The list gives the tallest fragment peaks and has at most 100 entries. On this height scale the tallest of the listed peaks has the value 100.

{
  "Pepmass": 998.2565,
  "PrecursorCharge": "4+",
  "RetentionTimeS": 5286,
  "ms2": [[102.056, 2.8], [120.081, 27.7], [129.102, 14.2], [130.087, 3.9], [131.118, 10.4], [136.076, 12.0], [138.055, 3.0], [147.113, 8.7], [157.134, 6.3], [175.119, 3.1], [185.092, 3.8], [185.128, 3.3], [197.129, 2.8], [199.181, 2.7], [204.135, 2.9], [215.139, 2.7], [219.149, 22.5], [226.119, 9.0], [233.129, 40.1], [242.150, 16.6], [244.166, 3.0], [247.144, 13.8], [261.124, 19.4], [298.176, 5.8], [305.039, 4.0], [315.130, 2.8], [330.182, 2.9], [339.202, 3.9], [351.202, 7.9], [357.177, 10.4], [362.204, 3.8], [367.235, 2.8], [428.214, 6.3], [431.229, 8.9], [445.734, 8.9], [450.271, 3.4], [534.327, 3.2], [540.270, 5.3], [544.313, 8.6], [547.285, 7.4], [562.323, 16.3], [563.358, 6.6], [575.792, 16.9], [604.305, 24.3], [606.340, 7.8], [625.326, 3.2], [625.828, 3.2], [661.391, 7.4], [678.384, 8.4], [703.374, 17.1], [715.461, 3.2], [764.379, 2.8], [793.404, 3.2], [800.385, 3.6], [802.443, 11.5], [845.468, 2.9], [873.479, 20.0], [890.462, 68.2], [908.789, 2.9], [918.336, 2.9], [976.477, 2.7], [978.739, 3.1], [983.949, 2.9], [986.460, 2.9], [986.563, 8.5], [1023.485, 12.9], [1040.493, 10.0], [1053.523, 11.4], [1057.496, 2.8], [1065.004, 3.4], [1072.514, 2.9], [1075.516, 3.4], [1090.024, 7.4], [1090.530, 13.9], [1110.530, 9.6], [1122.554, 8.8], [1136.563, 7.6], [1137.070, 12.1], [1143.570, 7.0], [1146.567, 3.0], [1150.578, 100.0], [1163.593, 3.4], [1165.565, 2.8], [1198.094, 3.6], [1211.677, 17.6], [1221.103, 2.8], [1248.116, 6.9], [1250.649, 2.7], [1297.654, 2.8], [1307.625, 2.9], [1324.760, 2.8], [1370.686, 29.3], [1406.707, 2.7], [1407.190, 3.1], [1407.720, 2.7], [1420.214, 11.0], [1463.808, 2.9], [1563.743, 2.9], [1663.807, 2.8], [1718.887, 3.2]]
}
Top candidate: VFTTLVLC[+57.0215]DKPLSQDPQDRGPATAEVPYPDDLVGFK with an M+1 precursor
Match confidence: 90%
Other contenders: none in contention
Mods: carbamidomethylation on C8; Calculated mass: 3987.9928 Da; Backbone bonds with an ion: 15 of 35; Protein match: Superkiller complex protein 2 (SKIC2, Q15477); Observed mass: 3988.997 Da (M+1 peak)
Ion assignments: 102.056: immonium E; 120.081: immonium F; 129.102: y1-H2O; 130.087: y1-NH3; 136.076: immonium Y; 147.113: y1; 197.129: VP internal; 215.139: TL internal; 219.149: a2; 226.119: PQ internal; 233.129: PY-CO internal; 247.144: b2; 261.124: PY internal; 298.176: PLS internal; 330.182: b3-H2O; 351.202: y3; 431.229: b4-H2O; 445.734: y8++; 450.271: y4; 534.327: a5; 540.270: PDDLV internal; 544.313: b5-H2O; 562.323: b5; 563.358: y5; 575.792: y10++; 625.326: y11++; 625.828: y11++ M+1; 661.391: b6; 678.384: y6; 793.404: y7; 890.462: y8; 1053.523: y9; 1072.514: y29+++; 1136.563: y21++; 1137.070: y21++ M+1; 1150.578: y10; 1297.654: b24-NH3++; 1370.686: b25++; 1420.214: b26++

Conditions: Organism(s): Homo sapiens. Recorded for this sample: material: kidney tissue; method: LC-MS/MS, Q Exactive HF. For digestion, trypsin was used. Fragmentation by HCD.